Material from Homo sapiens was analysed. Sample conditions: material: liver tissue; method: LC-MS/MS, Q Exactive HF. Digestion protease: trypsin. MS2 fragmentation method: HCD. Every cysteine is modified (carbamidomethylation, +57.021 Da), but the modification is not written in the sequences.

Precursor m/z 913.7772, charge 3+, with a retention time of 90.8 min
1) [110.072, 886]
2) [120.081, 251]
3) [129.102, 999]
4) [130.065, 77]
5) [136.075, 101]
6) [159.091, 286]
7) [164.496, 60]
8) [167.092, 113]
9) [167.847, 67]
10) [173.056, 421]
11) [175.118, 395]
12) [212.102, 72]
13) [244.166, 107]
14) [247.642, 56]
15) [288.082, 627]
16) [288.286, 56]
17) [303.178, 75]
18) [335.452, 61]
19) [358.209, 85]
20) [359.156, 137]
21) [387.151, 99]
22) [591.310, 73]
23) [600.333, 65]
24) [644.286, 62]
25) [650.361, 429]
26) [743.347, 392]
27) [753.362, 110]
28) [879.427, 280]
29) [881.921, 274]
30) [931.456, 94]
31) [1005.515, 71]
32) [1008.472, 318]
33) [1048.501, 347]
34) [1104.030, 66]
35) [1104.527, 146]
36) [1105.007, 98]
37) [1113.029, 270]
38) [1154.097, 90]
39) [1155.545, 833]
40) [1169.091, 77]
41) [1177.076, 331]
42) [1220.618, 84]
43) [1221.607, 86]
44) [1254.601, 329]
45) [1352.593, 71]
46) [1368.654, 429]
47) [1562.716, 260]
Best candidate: (+43.01)-EDVKESFVSLGHNVFENDSFLQR - 90%
Theoretical neutral mass: 2738.2936 Da
Mass error: +5.9 ppm
Matched intensity: 73%
Protein match: UDP-glucuronosyltransferase 1A1 (UGT1A1, P22309)
Species: Homo sapiens
Residues whose order the peaks leave open: S6-F7, S9-L10, N17-D18, S19-L21
Peaks accounted for: y1 +R (175.118), y2 +Q (303.178), y5 +SFL (650.361), y7 +ND (879.427), y8 +E (1008.472), y9 +F (1155.545), y10 +V (1254.601), y11 +N (1368.654), y12(2+) +H (753.362), y13 +G (1562.716), y15(2+) +SL (881.921), y16(2+) +V (931.456), y18(2+) +SF (1048.501), y19(2+) +E (1113.029), y20(2+) +K (1177.076), b1 +(+43.01)-E (173.056), b2 +D (288.082), b3 +V (387.151), b5 +KE (644.286), b13(2+) (743.347), y19-H2O(2+) (1104.030), y19-NH3(2+) (1104.527), a3 (359.156), imm H (110.072), imm F (120.081)